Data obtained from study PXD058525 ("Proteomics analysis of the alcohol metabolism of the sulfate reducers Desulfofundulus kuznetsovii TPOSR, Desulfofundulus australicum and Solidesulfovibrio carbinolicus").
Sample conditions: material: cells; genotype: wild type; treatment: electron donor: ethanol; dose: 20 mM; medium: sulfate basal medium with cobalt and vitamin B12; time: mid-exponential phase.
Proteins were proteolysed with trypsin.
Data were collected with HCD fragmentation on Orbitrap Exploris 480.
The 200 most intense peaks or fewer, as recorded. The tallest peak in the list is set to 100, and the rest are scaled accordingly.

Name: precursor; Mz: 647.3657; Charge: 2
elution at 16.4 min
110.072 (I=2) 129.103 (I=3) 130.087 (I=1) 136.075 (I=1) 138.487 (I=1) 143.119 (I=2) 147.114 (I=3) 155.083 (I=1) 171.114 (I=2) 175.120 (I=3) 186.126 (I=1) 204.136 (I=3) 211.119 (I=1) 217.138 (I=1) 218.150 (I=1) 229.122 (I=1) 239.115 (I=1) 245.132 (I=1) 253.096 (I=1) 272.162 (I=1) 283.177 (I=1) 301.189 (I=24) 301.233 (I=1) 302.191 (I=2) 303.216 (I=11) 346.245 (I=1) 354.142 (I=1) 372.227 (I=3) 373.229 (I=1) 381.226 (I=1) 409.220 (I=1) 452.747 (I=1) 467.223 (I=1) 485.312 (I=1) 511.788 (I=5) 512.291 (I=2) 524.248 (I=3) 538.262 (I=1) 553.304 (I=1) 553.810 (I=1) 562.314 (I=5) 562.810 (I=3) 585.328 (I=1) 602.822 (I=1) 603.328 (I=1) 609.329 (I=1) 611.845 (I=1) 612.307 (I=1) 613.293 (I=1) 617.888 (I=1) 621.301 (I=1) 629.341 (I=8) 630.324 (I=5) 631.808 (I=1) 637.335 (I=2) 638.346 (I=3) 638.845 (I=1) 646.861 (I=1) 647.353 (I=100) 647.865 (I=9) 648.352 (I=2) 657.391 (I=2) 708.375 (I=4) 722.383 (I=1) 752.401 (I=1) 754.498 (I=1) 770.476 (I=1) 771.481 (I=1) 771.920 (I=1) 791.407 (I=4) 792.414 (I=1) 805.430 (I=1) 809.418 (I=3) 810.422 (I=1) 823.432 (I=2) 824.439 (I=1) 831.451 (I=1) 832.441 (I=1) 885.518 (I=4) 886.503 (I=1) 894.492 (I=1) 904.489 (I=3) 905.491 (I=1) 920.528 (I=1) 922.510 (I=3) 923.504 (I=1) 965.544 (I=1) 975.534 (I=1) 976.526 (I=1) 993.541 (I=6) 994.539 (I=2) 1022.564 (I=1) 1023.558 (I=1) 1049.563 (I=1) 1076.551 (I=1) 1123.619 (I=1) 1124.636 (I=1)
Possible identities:
1. AVTHDLATLAPGK, probability 99%
Calculated monoisotopic mass: 1292.7089 Da | Precursor error: +6.2 ppm | Intensity explained: 41% | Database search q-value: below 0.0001 | Protein match: aminomethyltransferase (gcvT, A0A4P6HPX5) | Residues: 71-83 | Measured neutral mass: 1292.717 Da | Residues whose order the peaks leave open: none
Annotated peaks:
301.189 → y3+
993.541 → b10+
511.788 → y10++
562.314 → y11++
791.407 → b8-H2O+
885.518 → y9+
708.375 → b7+
129.103 → y1-H2O+
372.227 → y4+
904.489 → b9-H2O+
809.418 → b8+
922.510 → b9+
562.810 → y11++ 13C
204.136 → y2+
524.248 → b5+
147.114 → y1+
143.119 → a2+
637.335 → b6+
994.539 → b10+ 13C
512.291 → y10++ 13C
302.191 → y3+ 13C
171.114 → b2+
110.072 → imm(H)
657.391 → y7+
283.177 → y3-H2O+
239.115 → int TH
1022.564 → y10+
770.476 → y8+
1123.619 → y11+
354.142 → int THD
975.534 → b10-H2O+
810.422 → b8+ 13C
409.220 → b4+
905.491 → b9-H2O+ 13C
771.481 → y8+ 13C
155.083 → int PG
792.414 → b8-H2O+ 13C
211.119 → int TH-CO
381.226 → a4+
186.126 → y2-H2O+
272.162 → b3+
611.845 → y12++
452.747 → b9-H2O++
965.544 → a10+
553.810 → y11-H2O++ 13C
253.096 → int HD
373.229 → y4+ 13C
130.087 → y1-NH3+
229.122 → int DL
553.304 → y11-H2O++
485.312 → y5+